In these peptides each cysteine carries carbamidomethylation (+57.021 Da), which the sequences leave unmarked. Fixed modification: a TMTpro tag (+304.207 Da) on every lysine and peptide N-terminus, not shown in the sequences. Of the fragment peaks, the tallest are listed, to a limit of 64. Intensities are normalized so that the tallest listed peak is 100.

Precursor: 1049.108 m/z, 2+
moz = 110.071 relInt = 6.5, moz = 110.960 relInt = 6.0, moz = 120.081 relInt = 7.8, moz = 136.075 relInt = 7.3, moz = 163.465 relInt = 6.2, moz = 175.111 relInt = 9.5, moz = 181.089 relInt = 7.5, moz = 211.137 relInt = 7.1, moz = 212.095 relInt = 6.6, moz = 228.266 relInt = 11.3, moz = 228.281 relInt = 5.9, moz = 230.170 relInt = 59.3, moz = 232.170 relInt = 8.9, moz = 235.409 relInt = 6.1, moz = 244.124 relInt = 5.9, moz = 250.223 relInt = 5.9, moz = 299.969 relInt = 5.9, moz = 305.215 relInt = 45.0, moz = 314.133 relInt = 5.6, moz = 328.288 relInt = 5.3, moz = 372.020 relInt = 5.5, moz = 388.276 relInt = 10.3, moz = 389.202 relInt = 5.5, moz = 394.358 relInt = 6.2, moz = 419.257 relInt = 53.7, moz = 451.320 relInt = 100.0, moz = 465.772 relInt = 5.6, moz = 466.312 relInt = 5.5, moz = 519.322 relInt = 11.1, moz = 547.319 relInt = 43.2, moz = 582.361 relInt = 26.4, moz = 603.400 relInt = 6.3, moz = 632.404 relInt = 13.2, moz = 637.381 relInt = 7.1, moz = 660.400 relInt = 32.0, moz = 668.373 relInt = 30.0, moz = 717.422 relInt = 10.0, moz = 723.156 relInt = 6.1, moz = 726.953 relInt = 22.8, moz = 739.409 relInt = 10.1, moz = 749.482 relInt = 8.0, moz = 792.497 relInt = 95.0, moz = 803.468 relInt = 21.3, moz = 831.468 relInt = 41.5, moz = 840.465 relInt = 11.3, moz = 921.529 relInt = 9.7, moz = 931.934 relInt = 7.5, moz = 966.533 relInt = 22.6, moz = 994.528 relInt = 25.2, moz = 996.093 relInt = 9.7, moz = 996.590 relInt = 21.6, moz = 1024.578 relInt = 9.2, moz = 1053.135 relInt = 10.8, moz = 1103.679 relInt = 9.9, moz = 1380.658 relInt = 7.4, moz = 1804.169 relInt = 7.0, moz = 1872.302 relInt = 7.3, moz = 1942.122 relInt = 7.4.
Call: NQLGNYPTLPLMK
Confidence: very high
Could also be: none
PTMs: only the fixed ones | Calculated mass: 2096.1949 Da | From protein: SAM and SH3 domain-containing protein 1 (SASH1, O94885) | Residues: 761-773 | Taxon: Homo sapiens
Peak identities:
moz = 110.071 relInt = 6.5 assignment = unassigned, moz = 110.960 relInt = 6.0 assignment = unassigned, moz = 120.081 relInt = 7.8 assignment = unassigned, moz = 136.075 relInt = 7.3 assignment = imm(Y), moz = 163.465 relInt = 6.2 assignment = unassigned, moz = 175.111 relInt = 9.5 assignment = unassigned, moz = 181.089 relInt = 7.5 assignment = unassigned, moz = 211.137 relInt = 7.1 assignment = unassigned, moz = 212.095 relInt = 6.6 assignment = unassigned, moz = 228.266 relInt = 11.3 assignment = unassigned, moz = 228.281 relInt = 5.9 assignment = unassigned, moz = 230.170 relInt = 59.3 assignment = unassigned, moz = 232.170 relInt = 8.9 assignment = unassigned, moz = 235.409 relInt = 6.1 assignment = unassigned, moz = 244.124 relInt = 5.9 assignment = unassigned, moz = 250.223 relInt = 5.9 assignment = unassigned, moz = 299.969 relInt = 5.9 assignment = unassigned, moz = 305.215 relInt = 45.0 assignment = intact tag, moz = 314.133 relInt = 5.6 assignment = unassigned, moz = 328.288 relInt = 5.3 assignment = unassigned, moz = 372.020 relInt = 5.5 assignment = unassigned, moz = 388.276 relInt = 10.3 assignment = unassigned, moz = 389.202 relInt = 5.5 assignment = unassigned, moz = 394.358 relInt = 6.2 assignment = unassigned, moz = 419.257 relInt = 53.7 assignment = b1, moz = 451.320 relInt = 100.0 assignment = y1, moz = 465.772 relInt = 5.6 assignment = unassigned, moz = 466.312 relInt = 5.5 assignment = unassigned, moz = 519.322 relInt = 11.1 assignment = a2, moz = 547.319 relInt = 43.2 assignment = b2, moz = 582.361 relInt = 26.4 assignment = y2, moz = 603.400 relInt = 6.3 assignment = unassigned, moz = 632.404 relInt = 13.2 assignment = a3, moz = 637.381 relInt = 7.1 assignment = unassigned, moz = 660.400 relInt = 32.0 assignment = b3, moz = 668.373 relInt = 30.0 assignment = unassigned, moz = 717.422 relInt = 10.0 assignment = b4, moz = 723.156 relInt = 6.1 assignment = unassigned, moz = 726.953 relInt = 22.8 assignment = unassigned, moz = 739.409 relInt = 10.1 assignment = unassigned, moz = 749.482 relInt = 8.0 assignment = unassigned, moz = 792.497 relInt = 95.0 assignment = y4, moz = 803.468 relInt = 21.3 assignment = a5, moz = 831.468 relInt = 41.5 assignment = b5, moz = 840.465 relInt = 11.3 assignment = unassigned, moz = 921.529 relInt = 9.7 assignment = unassigned, moz = 931.934 relInt = 7.5 assignment = unassigned, moz = 966.533 relInt = 22.6 assignment = a6, moz = 994.528 relInt = 25.2 assignment = b6, moz = 996.093 relInt = 9.7 assignment = unassigned, moz = 996.590 relInt = 21.6 assignment = unassigned, moz = 1024.578 relInt = 9.2 assignment = unassigned, moz = 1053.135 relInt = 10.8 assignment = unassigned, moz = 1103.679 relInt = 9.9 assignment = y7, moz = 1380.658 relInt = 7.4 assignment = unassigned, moz = 1804.169 relInt = 7.0 assignment = unassigned, moz = 1872.302 relInt = 7.3 assignment = unassigned, moz = 1942.122 relInt = 7.4 assignment = unassigned.

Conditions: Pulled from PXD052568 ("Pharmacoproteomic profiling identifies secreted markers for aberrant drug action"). The sample analysed here came from Homo sapiens. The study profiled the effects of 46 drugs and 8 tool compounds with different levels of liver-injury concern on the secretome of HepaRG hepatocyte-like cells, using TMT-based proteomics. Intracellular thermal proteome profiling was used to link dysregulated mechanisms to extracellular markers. Recorded for this sample: strain: HepaRG. Proteolysis was carried out with trypsin.